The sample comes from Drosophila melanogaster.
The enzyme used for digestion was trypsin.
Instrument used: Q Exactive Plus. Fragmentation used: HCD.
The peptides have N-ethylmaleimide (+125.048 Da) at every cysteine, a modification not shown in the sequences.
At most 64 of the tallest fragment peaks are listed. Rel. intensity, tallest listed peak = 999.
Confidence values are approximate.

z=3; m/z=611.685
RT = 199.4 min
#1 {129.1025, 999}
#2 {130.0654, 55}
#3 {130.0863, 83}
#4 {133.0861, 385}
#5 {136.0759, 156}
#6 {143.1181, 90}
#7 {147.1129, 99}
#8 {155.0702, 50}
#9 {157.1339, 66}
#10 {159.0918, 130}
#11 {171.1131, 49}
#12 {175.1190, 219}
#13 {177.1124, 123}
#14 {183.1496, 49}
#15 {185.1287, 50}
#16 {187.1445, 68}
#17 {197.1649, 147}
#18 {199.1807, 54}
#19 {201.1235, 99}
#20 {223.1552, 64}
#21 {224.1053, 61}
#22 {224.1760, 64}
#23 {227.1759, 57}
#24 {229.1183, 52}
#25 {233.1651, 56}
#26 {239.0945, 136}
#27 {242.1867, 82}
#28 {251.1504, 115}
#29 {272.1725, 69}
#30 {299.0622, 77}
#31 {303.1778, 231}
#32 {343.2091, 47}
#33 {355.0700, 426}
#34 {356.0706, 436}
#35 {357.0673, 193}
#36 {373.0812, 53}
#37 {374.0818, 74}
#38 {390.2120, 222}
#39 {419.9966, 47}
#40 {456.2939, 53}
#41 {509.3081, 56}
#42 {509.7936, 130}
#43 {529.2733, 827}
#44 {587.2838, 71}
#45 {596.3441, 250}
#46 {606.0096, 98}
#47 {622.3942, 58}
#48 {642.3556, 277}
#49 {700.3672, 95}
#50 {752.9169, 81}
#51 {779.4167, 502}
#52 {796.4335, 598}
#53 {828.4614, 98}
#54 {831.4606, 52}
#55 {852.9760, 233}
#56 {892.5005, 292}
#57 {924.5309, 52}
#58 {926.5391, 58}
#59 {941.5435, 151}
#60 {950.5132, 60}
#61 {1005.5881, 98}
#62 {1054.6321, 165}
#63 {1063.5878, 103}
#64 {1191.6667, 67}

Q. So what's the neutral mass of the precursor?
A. From (m/z − 1.00728) × 3 we get 1832.033 Da.

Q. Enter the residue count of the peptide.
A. Length: 15 residues.

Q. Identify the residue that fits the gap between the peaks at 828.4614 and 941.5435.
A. The match is leucine or isoleucine (L/I): gap 113.0821, residue mass 113.0841.

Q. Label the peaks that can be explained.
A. y1 at 175.12, y2 at 303.18, y4 at 529.27, y5 at 642.36, y6 at 779.42, y6^2 at 390.21, y7 at 892.50, y8 at 1005.59, y12^2 at 752.92, y13^2 at 796.43, y14^2 at 852.98, b2 at 242.19, b7 at 828.46, b8 at 941.54, b9 at 1054.63, b10^2 at 596.34, b2-H2O at 224.18, precursor-NH3^3 at 606.01, int AL-CO at 157.13, int AL at 185.13, int LI-CO at 199.18, int IS at 201.12, int IH-CO at 223.16, int LI at 227.18, int IH at 251.15, imm. W at 159.09

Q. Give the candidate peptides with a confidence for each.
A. KISALEWLIHLPEQR (confidence 0.99)